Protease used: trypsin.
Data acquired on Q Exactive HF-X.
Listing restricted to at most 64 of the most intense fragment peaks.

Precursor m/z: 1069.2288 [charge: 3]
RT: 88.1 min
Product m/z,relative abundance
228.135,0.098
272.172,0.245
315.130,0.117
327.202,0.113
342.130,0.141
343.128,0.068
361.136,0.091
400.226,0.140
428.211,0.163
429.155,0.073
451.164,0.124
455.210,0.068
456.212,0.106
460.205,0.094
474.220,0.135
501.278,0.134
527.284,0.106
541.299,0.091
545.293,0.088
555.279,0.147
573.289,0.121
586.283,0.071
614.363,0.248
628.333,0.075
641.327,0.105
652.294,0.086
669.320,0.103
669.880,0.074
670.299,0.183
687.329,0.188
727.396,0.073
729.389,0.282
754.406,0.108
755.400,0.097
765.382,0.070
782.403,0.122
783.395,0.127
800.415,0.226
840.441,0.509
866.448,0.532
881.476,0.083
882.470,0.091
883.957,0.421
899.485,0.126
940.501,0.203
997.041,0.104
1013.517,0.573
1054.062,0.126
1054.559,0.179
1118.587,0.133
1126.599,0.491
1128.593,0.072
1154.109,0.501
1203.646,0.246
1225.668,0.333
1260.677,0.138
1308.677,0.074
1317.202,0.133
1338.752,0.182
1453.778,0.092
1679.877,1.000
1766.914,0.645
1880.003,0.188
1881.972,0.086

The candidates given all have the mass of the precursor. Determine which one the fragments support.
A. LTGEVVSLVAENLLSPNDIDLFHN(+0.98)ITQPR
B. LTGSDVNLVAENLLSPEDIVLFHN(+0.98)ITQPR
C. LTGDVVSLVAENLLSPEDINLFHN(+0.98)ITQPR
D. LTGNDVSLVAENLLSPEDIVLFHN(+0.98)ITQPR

Option: B; peptide: LTGSDVNLVAENLLSPEDIVLFHN(+0.98)ITQPR. Matched fragment ions of the b and y series: 10 for A, 30 for B, 8 for C and 27 for D.

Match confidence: 0.99
Annotation:
internal NL: 228.135
y(2): 272.172
internal AEN: 315.130
internal VNL: 327.202
internal PED: 342.130
internal TGSD: 361.136
y(3): 400.226
internal AENL: 428.211
b(5)-H2O: 456.212
b(5): 474.220
y(4): 501.278
a(6): 545.293
b(6)-H2O: 555.279
b(6): 573.289
y(5): 614.363
b(7)-H2O: 669.320
y(11)++: 669.880
b(7)-NH3: 670.299
b(7): 687.329
y(12)++: 727.396
y(6): 729.389
b(8)-H2O: 782.403
b(8)-NH3: 783.395
b(8): 800.415
y(14)++: 840.441
y(7): 866.448
b(9)-H2O: 881.476
y(15)++: 883.957
b(9): 899.485
y(16)++: 940.501
y(17)++: 997.041
y(8): 1013.517
y(18)++: 1054.062
y(18)++ 13C: 1054.559
y(19)++: 1118.587
y(9): 1126.599
y(20)++: 1154.109
y(21)++: 1203.646
y(10): 1225.668
b(13)-H2O: 1308.677
y(23)++: 1317.202
y(11): 1338.752
y(12): 1453.778
y(14): 1679.877
y(15): 1766.914
y(16): 1880.003